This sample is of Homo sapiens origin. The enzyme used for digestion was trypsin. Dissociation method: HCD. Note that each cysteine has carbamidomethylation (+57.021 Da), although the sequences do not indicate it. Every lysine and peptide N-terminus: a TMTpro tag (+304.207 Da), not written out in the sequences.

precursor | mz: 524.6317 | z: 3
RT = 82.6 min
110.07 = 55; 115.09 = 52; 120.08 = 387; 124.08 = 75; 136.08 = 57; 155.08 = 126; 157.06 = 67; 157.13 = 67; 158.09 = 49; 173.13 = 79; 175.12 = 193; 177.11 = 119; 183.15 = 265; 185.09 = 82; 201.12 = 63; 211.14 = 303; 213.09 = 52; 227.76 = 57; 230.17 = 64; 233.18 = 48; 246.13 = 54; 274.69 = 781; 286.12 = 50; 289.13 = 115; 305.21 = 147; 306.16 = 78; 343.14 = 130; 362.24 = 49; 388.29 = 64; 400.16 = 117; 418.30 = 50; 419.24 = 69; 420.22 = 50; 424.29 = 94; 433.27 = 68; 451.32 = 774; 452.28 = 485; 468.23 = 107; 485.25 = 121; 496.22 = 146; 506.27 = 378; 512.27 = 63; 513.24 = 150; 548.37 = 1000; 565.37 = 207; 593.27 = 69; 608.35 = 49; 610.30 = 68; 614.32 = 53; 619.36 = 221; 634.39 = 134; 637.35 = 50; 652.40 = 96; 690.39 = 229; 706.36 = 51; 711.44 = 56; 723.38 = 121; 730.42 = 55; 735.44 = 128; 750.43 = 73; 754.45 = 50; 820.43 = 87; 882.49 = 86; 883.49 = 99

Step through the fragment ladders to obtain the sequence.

With a charge of 3+, the precursor at m/z 524.6317 amounts to 1570.873 Da as a neutral molecule.

y series, C-terminal end first, starting from the mass of water plus a proton (19.018):
y1 175.12: +156.10 = R
y2 306.16: +131.04 = M
y3 419.24: +113.08 = L/I
y4 506.27: +87.03 = S
y5 619.36: +113.09 = L/I
y6 690.39: +71.03 = A
Gap between the last y ion and the whole peptide (MH+): 881.49 = an unresolved gap

The b ladder begins at 1.007 (a proton) and is read from the N-terminus:
b1 452.28: +451.27 = F with the terminal +304.21
b2 565.37: +113.09 = L/I
b3 652.40: +87.03 = S
b5 882.49: +230.09 = a gap that fits E + T, or M + V (order open)

These steps get as far as FLS[230.09 Da]ALSLMR, leaving the gaps open. Each L may be isoleucine.

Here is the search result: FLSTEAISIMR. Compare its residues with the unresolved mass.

TE weighs 230.090, for the gap of 230.09.
Whole peptide: calculated 1570.871 Da, measured 1570.873.

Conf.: confident, 99%
Annotation:
m/z 175.12: y1+
m/z 306.16: y2+
m/z 419.24: y3+
m/z 506.27: y4+
m/z 619.36: y5+
m/z 690.39: y6+
m/z 452.28: b1+
m/z 565.37: b2+
m/z 652.40: b3+
m/z 882.49: b5+
m/z 158.09: y1-NH3+
m/z 289.13: y2-NH3+
m/z 634.39: b3-H2O+
m/z 735.44: b4-H2O+
m/z 424.29: a1+
m/z 120.08: Imm-F
m/z 305.21: cleaved tag